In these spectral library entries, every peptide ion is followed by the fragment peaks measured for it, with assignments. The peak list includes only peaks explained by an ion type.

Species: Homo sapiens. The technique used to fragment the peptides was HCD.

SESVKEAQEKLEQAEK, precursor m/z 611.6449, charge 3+
102.054	12	E immonium
129.102	96	y1-H2O
130.086	15	y1-NH3
147.112	35	y1
189.086	81	a2
217.081	76	b2
258.142	15	y2-H2O
276.155	11	y2
286.103	21	b3-H2O
304.114	28	b3
347.191	10	y3
539.618	52	y14+++
587.312	10	y10++
604.294	19	y5
605.641	34	precursor-H2O+++
651.829	26	y11++
715.875	60	y12++
716.377	62	y12++ iso1
731.359	10	b7
765.406	25	y13++
800.404	10	y14-NH3++
808.925	92	y14++
809.426	100	y14++ iso1
845.469	13	y7
974.509	11	y8
988.465	15	b9
1173.611	9	y10
Probability correct: 99%